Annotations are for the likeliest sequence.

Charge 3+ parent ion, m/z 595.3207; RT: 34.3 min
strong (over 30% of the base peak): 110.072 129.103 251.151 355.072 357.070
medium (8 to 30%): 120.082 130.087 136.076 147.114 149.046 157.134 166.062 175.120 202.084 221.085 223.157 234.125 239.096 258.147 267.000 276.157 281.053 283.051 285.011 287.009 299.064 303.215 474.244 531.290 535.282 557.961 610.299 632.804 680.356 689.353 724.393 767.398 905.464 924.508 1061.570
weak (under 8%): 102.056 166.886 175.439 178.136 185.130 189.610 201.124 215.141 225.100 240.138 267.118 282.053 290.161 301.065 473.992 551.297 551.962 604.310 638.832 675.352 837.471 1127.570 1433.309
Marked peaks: y1 +K 147.114, y2 +E 276.157, y6 724.393, y7 +L 837.471, y8 +S 924.508, y9 +H 1061.570, y9++ 531.290, y14++ 767.398, b2 +LH 251.151, b5 +SNV 551.297, b9++ 474.244, y1-H2O 129.103, y1-NH3 130.087, y2-H2O 258.147, b12-H2O++ 638.832, b13-H2O++ 689.353, a2 223.157, imm E 102.056, imm H 110.072, imm F 120.082
Best match: LHSNVTAHSLSFTLEK
Confidence: 99%
Modified residues: none; Elemental formula: C79H126N22O25; Calculated mass: 1782.9264 Da; Precursor error: +7.7 ppm; Intensity explained: 41%; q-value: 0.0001; Protein: ABC1 family protein YPL109C, mitochondrial (YPL109C, Q02981); Observed mass: 1782.940 Da; Residues whose order the peaks leave open: L1-H2, S3-V5, T6-A7, S11-L14

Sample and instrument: Source species: Saccharomyces cerevisiae. Peptides were generated by digestion with trypsin. Fragmented by HCD.